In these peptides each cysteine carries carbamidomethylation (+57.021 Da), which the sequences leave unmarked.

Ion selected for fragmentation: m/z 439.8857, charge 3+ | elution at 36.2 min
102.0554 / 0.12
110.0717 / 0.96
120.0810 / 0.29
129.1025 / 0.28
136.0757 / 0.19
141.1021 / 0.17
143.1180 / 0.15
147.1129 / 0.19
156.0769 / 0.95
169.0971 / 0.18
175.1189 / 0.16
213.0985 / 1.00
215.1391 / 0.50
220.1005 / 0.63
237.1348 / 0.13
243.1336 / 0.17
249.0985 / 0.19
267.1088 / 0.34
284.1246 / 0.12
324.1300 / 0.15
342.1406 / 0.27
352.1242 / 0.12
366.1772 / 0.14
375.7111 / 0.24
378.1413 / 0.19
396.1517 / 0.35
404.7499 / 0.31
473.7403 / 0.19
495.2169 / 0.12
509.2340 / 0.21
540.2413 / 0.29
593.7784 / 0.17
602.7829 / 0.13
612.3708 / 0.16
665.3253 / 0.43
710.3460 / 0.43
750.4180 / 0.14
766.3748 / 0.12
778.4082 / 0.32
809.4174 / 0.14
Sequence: LEEHVGLTPEGH
Confidence: very high, 99%
Elemental formula: C57H88N16O20
Precursor error: -0.6 ppm
Order taken from the database: none
Matched peaks: {"y2": 213.0985, "imm. H": 110.0717, "y1": 156.0769, "y4^2": 220.1005, "a2": 215.1391, "y7": 710.3460, "b6": 665.3253, "int(EEH)": 396.1517, "int(EH)": 267.1088, "b7": 778.4082, "y5": 540.2413, "y3": 342.1406, "b4": 509.2340, "y9^2": 473.7403, "int(EEH-H2O)": 378.1413, "int(EH-H2O)": 249.0985, "b2": 243.1336, "y11-H2O^2": 593.7784, "y3-H2O": 324.1300, "y8": 809.4174, "int(EHV)": 366.1772, "a7": 750.4180, "y11^2": 602.7829, "int(HV)": 237.1348, "int(EEHV)": 495.2169, "imm. E": 102.0554, "int(PEG)": 284.1246}

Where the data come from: Sample origin: Methylocystis hydrogenophila. Recorded for this sample: strain: SC2; material: cells. Enzyme used for proteolysis: trypsin. The experiment used Q Exactive as its mass spectrometer.